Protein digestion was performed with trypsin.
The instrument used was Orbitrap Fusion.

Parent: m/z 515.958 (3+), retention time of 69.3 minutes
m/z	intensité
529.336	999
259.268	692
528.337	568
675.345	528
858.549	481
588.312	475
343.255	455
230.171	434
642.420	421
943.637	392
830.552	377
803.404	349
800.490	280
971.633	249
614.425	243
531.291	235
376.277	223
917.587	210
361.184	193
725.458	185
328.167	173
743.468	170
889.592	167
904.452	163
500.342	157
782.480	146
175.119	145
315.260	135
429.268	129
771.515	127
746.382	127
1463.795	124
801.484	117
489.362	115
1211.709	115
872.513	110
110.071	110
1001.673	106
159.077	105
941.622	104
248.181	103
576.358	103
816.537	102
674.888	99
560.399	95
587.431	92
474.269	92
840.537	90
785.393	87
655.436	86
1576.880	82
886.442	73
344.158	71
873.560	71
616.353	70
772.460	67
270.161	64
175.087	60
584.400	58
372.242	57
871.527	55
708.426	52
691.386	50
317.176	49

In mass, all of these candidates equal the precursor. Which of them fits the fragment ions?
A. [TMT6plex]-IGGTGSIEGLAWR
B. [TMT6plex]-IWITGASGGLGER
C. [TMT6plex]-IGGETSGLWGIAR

The answer is [TMT6plex]-IWITGASGGLGER, option B. Matched b and y ion counts: 2 for A, 15 for B and 3 for C.

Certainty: high
Annotation: 529.336 b(2), 675.345 y(7), 588.312 y(6), 343.255 b(1), 230.171 tag ion, 642.420 b(3), 803.404 y(9), 800.490 b(5), 614.425 a(3), 531.291 y(5), 361.184 y(3), 725.458 b(4)-H2O, 743.468 b(4), 904.452 y(10), 782.480 b(5)-H2O, 175.119 y(1), 315.260 a(1), 746.382 y(8), 159.077 int TG, 474.269 y(4), 785.393 y(9)-H2O, 886.442 y(10)-H2O, 344.158 y(3)-NH3, 871.527 b(6)